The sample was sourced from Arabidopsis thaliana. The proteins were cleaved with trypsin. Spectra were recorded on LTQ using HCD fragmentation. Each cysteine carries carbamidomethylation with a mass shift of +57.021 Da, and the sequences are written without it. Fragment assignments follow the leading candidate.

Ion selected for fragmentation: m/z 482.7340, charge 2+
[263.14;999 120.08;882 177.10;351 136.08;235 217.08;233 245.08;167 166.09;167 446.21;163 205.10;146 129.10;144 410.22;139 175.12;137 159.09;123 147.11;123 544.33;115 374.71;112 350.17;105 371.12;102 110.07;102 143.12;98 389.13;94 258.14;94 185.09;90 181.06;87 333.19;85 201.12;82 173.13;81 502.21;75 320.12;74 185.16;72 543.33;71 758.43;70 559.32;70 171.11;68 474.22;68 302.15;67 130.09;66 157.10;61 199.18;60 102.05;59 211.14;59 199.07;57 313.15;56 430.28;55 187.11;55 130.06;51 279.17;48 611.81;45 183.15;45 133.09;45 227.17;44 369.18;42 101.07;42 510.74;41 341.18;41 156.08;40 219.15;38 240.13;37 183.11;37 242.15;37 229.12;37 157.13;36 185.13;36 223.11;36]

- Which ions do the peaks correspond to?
  166.09  y1 +F
263.14  y2 +P
350.17  y3 +S
245.08  b2 +DE
389.13  b4 +SG
502.21  b5 +I
371.12  b4-H2O
217.08  a2
474.22  precursor-NH3 2+
143.12  internal GI-CO
157.10  internal SP-CO
171.11  internal GI
173.13  internal LS-CO
183.11  internal LS-H2O
185.09  internal SP
199.18  internal IL-CO
201.12  internal LS
227.17  internal IL
240.13  internal SGI-H2O
258.14  internal SGI
102.05  immonium E
120.08  immonium F

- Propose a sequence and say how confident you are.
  {"DESGILSPF": "secure, 99%"}

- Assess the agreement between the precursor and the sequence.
  We calculate m/z 482.7347, so the error is -1.5 ppm.

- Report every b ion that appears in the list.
  b2, b4 and b5.

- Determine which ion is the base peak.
  For m/z 263.14, the assignment is y2: the last 2 residues (PF), charge 1+.